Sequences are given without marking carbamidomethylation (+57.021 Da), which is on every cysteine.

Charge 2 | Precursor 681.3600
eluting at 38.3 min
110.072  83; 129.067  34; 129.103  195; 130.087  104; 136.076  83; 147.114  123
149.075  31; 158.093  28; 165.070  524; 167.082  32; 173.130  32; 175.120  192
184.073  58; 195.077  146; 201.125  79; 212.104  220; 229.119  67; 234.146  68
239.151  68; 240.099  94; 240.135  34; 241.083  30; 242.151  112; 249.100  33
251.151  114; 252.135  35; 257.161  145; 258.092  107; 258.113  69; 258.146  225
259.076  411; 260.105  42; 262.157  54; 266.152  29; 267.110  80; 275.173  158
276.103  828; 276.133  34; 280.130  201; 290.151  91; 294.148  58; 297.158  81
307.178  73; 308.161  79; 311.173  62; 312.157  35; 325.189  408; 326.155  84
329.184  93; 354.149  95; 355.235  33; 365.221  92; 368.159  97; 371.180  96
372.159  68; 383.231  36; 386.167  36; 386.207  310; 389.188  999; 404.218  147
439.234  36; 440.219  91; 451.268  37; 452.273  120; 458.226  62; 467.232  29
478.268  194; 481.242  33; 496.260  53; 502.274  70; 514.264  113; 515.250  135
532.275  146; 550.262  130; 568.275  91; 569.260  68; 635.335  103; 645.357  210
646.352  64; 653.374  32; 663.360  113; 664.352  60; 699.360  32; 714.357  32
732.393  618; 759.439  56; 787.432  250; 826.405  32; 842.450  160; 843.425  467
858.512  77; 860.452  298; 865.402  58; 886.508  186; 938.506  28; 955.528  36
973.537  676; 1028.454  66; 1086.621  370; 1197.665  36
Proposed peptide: M[Oxidation]QLLQSLQEQK
Est. probability: 99%
Elemental formula: C57H100N16O20S
Calculated mass: 1360.7021 Da
Precursor mass error: +2.5 ppm
Protein match: Thyroid receptor-interacting protein 11 (TRIP11, Q15643)
Position in protein: 927-937
Taxon: Homo sapiens
Stretches of unproven order: M1-Q2
Peak labels: y1-H2O (129.103) | y1-NH3 (130.087) | y1 (147.114) | int(SL-CO) (173.130) | int(SL) (201.125) | b2-CH4SO (212.104) | int(QL) (242.151) | y2-H2O (257.161) | b2-H2O (258.092) | y2-NH3 (258.146) | b2-NH3 (259.076) | y2 (275.173) | b2 (276.103) | int(LQS-H2O) (311.173) | b3-CH4SO (325.189) | int(LQS) (329.184) | int(QLL) (355.235) | int(QEQ-H2O) (368.159) | b3-H2O (371.180) | b3-NH3 (372.159) | int(QEQ) (386.167) | y3-H2O (386.207) | b3 (389.188) | y3 (404.218) | int(SLQE) (458.226) | y8-H2O++ (478.268) | b4 (502.274) | y4-H2O (514.264) | y4-NH3 (515.250) | y4 (532.275) | y5 (645.357) | b6-H2O (699.360) | y6 (732.393) | y7-H2O (842.450) | y7-NH3 (843.425) | y7 (860.452) | y8-H2O (955.528) | y8 (973.537) | y9 (1086.621) | y10-NH3 (1197.665)

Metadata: Taxon: Homo sapiens. The peptides result from digestion with trypsin. Fragmentation mode: HCD.